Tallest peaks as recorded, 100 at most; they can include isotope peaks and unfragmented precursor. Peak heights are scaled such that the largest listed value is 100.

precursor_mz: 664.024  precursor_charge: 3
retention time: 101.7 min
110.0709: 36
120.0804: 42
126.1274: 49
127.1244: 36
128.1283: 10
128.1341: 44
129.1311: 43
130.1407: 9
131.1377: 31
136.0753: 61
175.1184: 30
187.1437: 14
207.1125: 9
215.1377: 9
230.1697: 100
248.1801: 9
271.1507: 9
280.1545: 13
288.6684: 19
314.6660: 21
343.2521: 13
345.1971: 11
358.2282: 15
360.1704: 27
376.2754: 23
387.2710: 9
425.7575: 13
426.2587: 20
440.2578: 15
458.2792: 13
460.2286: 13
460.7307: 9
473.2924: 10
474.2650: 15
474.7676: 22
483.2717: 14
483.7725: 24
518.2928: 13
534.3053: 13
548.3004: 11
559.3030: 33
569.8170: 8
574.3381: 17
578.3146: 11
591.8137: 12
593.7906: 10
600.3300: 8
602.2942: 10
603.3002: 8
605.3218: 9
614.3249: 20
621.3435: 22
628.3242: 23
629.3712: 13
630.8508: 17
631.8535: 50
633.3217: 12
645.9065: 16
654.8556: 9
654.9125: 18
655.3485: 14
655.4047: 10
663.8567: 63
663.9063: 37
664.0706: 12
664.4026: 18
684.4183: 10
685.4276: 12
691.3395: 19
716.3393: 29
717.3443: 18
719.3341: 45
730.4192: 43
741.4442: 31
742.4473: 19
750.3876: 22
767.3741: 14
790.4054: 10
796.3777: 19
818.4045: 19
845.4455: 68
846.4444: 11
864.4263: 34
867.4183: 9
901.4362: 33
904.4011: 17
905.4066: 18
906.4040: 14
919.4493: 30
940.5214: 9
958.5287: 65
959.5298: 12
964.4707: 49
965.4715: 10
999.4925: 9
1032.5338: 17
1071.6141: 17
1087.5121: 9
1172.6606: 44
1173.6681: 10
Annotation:
* 175.1184 = y1
* 387.2710 = y3
* 629.3712 = y5
* 730.4192 = y6
* 845.4455 = y7
* 958.5287 = y8
* 1071.6141 = y9
* 1172.6606 = y10
* 358.2282 = b1
* 559.3030 = b3
* 719.3341 = b4
* 818.4045 = b5
* 919.4493 = b6
* 1032.5338 = b7
* 940.5214 = y8-H2O
* 901.4362 = b6-H2O
* 691.3395 = a4
* 790.4054 = a5
* 230.1697 = tag ion
* 126.1274 = reporter ion
* 127.1244 = reporter ion
* 128.1283 = reporter ion
* 128.1341 = reporter ion
* 129.1311 = reporter ion
* 130.1407 = reporter ion
* 131.1377 = reporter ion
* 846.4444 = y7 13C
* 959.5298 = y8 13C
* 1173.6681 = y10 13C
Candidate: (+229.16)-QSNC(+57.02)VTLLDTNQIVR
Confidence: firm, 99%
Competing matches: none
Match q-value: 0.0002
Order not shown by the fragments: S2-N3, N11-Q12, I13-V14

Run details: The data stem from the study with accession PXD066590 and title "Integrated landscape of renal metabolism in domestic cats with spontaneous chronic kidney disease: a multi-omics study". The sample under study is from Felis catus. Sample conditions: material: kidney cortex. Digest: trypsin. Acquired on Orbitrap Fusion Lumos.